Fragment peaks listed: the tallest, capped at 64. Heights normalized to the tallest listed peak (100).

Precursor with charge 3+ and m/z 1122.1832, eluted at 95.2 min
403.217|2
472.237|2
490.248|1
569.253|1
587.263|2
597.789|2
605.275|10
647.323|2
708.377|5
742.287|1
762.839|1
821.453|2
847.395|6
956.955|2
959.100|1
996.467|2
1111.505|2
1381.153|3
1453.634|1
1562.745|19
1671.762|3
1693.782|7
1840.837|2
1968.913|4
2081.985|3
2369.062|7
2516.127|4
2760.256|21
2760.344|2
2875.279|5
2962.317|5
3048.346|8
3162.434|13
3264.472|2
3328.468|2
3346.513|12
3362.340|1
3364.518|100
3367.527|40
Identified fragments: y6 at 708.377 | y7 at 821.453 | y10^2 at 597.789 | y11^2 at 647.323 | y14 at 1562.745 | y15 at 1693.782 | y15^2 at 847.395 | y16 at 1840.837 | y18 at 1968.913 | y19 at 2081.985 | y22 at 2369.062 | y23 at 2516.127 | y25 at 2760.256 | y26 at 2875.279 | y27 at 2962.317 | y29 at 3162.434 | b4 at 403.217 | b5 at 490.248 | b6 at 605.275 | b9 at 996.467 | b14 at 1453.634 | b16 at 1671.762 | b5-H2O at 472.237 | b6-H2O at 587.263 | parent at 3364.518
Sequence: TTLSSDPFFGDDLGAFMPGDVEEDLPDIHAR - 99%
Modifications: none
Formula: C148H218N36O52S
Calculated mass: 3363.5242 Da
Error: +1.1 ppm
Explained intensity: 75%
Bond coverage: 16 of 30
Protein match: Fibrinogen alpha chain (fga, A0A6P6JKQ0)
Residues: 423-453
Order not shown by the fragments: L3-S4, P7-F8, G10-D12, P18-D20, E22-D24, P26-R31

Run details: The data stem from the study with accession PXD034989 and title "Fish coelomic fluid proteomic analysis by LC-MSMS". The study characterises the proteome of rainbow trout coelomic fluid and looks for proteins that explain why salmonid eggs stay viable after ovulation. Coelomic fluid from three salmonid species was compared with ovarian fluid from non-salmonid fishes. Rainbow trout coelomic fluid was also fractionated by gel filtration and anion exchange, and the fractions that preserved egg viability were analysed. The peptides come from proteins digested with trypsin. Mass spectrometer: timsTOF Pro.